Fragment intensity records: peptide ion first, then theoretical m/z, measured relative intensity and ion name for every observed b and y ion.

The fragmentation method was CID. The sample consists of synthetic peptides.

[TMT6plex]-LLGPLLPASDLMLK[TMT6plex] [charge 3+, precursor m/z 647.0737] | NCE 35
188.642 1 y1++
310.704 1 y3++
343.254 6 b1
376.276 100 y1
456.338 7 b2
489.360 86 y2
503.794 3 y7++
513.360 23 b3
552.320 46 y8++
608.862 9 y9++
620.400 56 y3
665.404 13 y10++
723.497 9 b5
733.484 9 y4
836.581 81 b6
848.511 10 y5
1004.671 4 b8
1091.703 4 b9
1103.633 4 y8
1206.729 6 b10
1319.814 1 b11

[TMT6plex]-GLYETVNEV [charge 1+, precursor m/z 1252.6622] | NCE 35
400.276 6 b2
563.339 16 b3
692.382 41 b4
793.429 39 b5
892.498 54 b6
1006.541 40 b7
1135.583 100 b8

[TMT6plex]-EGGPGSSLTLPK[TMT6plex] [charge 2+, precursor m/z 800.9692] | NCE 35
359.213 10 b1
376.276 12 y1
416.234 15 b2
473.328 100 y2
570.308 2 b4
586.413 11 y3
627.330 6 b5
687.460 14 y4
714.362 11 b6
801.394 4 b7
887.576 10 y6
914.478 13 b8
974.608 4 y7
1015.526 29 b9
1031.630 2 y8
1128.683 53 y9
1185.704 4 y10
1225.663 1 b11
1242.725 11 y11

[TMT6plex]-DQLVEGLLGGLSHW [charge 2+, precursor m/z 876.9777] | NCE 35
342.156 12 y2
345.197 16 b1
385.203 3 y7++
429.188 10 y3
441.745 4 y8++
473.256 10 b2
534.777 3 y10++
542.272 12 y4
584.311 4 y11++
586.340 38 b3
599.294 12 y5
640.854 3 y12++
656.315 29 y6
685.408 32 b4
769.399 23 y7
774.933 100 b13++
814.451 48 b5
882.483 1 y8
939.505 17 y9
984.556 54 b7
1068.547 14 y10
1097.640 55 b8
1154.662 23 b9
1167.616 9 y11
1211.683 23 b10
1280.700 4 y12
1324.767 33 b11
1408.758 9 y13
1411.799 35 b12

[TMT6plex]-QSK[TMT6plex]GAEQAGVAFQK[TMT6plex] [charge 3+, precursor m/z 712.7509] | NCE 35
326.205 1 y3++
358.229 4 b1
376.276 15 y1
401.763 3 b3++
430.274 3 b4++
445.261 1 b2
465.792 10 b5++
504.334 20 y2
530.314 36 b6++
539.316 1 y8++
594.343 40 b7++
603.838 1 y9++
629.861 36 b8++
651.403 35 y3
658.372 100 b9++
667.867 2 y11++
707.906 2 b10++
722.440 38 y4
743.425 36 b11++
802.519 3 b3
816.959 20 b12++
821.508 7 y5
846.496 2 y12++
878.530 20 y6
880.988 13 b13++
890.012 12 y13++
949.567 10 y7
1059.620 3 b6
1077.625 7 y8
1187.678 1 b7
1206.668 2 y9
1258.716 2 b8
1315.737 1 b9
1334.727 1 y11
1414.805 1 b10

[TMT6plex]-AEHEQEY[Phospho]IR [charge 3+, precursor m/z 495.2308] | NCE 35
175.119 13 y1
284.158 60 b3++
288.203 22 y2
301.207 7 b1
330.641 3 y4++
348.679 55 b4++
394.671 4 y5++
412.709 44 b5++
430.250 68 b2
459.192 11 y6++
477.230 48 b6++
527.721 6 y7++
531.233 36 y3
567.309 100 b3
598.745 22 b7++
655.287 10 b8++
660.275 57 y4
696.351 21 b4
788.334 2 y5
824.410 2 b5
917.376 3 y6

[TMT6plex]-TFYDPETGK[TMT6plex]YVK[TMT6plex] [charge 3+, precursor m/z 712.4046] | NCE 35
331.218 1 b1
376.276 2 y1
475.344 1 y2
478.286 1 b2
526.847 2 y5++
577.371 8 y6++
638.407 1 y3
641.350 1 b3
690.419 100 y8++
747.932 1 y9++
749.403 2 b9++
756.377 36 b4
829.464 2 y10++
830.935 1 b10++
880.469 2 b11++
902.998 4 y11++
982.472 2 b6

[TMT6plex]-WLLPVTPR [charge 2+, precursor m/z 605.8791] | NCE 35
175.119 3 y1
272.172 9 y2
373.219 3 y3
416.250 44 b1
472.288 1 y4
529.334 62 b2
569.341 59 y5
642.418 100 b3
682.425 46 y6
739.470 4 b4
795.509 69 y7
838.539 27 b5
939.586 29 b6
1036.639 5 b7

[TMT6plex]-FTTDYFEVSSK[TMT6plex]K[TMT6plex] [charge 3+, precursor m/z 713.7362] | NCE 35
367.270 4 y2++
376.276 26 y1
377.239 25 b1
410.786 14 y3++
454.302 34 y4++
478.286 11 b2
503.837 84 y5++
568.358 15 y6++
579.334 9 b3
641.892 18 y7++
694.361 100 b4
723.424 75 y8++
733.534 11 y2
780.937 9 y9++
820.566 20 y3
831.461 23 y10++
857.424 35 b5
882.466 90 b11++
907.598 41 y4
1004.493 15 b6
1006.666 17 y5
1133.535 35 b7
1135.709 16 y6
1232.604 12 b8
1282.777 5 y7
1319.636 4 b9
1406.668 2 b10
1445.840 2 y8

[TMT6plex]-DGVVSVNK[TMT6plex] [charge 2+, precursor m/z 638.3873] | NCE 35
345.197 59 b1
376.276 45 y1
388.247 2 y5++
402.219 32 b2
437.782 2 y6++
466.292 2 y7++
490.319 59 y2
501.287 93 b3
589.387 31 y3
600.355 62 b4
676.419 100 y4
687.387 30 b5
775.488 95 y5
786.456 29 b6
874.556 19 y6
900.499 28 b7
931.577 75 y7

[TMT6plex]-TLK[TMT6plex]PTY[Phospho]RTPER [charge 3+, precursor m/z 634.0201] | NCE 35
304.162 2 y2
331.218 10 b1
401.214 80 y3
444.302 14 b2
449.810 3 b4++
500.334 8 b5++
501.724 3 y7++
502.262 9 y4
550.250 13 y8++
621.849 61 b6++
658.363 5 y5
699.899 12 b7++
728.879 14 y9++
750.423 5 b8++
785.421 21 y10++
798.949 6 b9++
801.560 34 b3
863.471 100 b10++
901.393 2 y6
1002.440 3 y7
1099.493 23 y8
1499.839 1 b8

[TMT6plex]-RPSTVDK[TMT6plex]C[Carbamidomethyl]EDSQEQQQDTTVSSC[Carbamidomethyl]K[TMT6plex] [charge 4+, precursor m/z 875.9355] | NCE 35
355.689 1 y4++
376.276 7 y1
386.271 1 b1
405.223 2 y5++
443.253 19 b6++
455.747 1 y6++
511.282 3 b9+++
536.306 18 y2
549.624 26 b10+++
621.882 2 b7++
623.338 25 y3
664.335 5 b13+++
707.021 4 b14+++
710.370 84 y4
749.707 19 b15+++
755.872 2 y11++
766.419 4 b9++
770.472 2 b5
792.394 32 b16+++
809.439 26 y5
820.393 1 y12++
823.932 27 b10++
830.736 71 b17+++
864.418 15 b18+++
867.448 18 b11++
885.499 5 b6
898.101 45 b19+++
910.487 16 y6
911.090 9 y19+++
931.478 100 b12++
960.134 35 b21+++
977.795 9 y21+++
989.145 13 b22+++
995.999 6 b13++
1006.806 1 y22+++
1011.534 16 y7
1042.489 13 b23+++
1060.028 5 b14++
1124.057 5 b15++
1126.561 10 y8
1188.087 4 b16++
1245.600 10 b17++
1254.620 3 y9
1296.124 5 b18++
1308.618 7 y18++
1346.648 6 b19++
1382.678 1 y10
1396.182 5 b20++
1854.870 3 y14

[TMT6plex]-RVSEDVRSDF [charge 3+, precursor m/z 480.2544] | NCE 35
166.086 4 y1
351.211 8 b4++
408.724 100 b5++
458.258 18 b6++
524.246 2 y4
623.315 30 y5
637.339 6 b9++
738.342 6 y6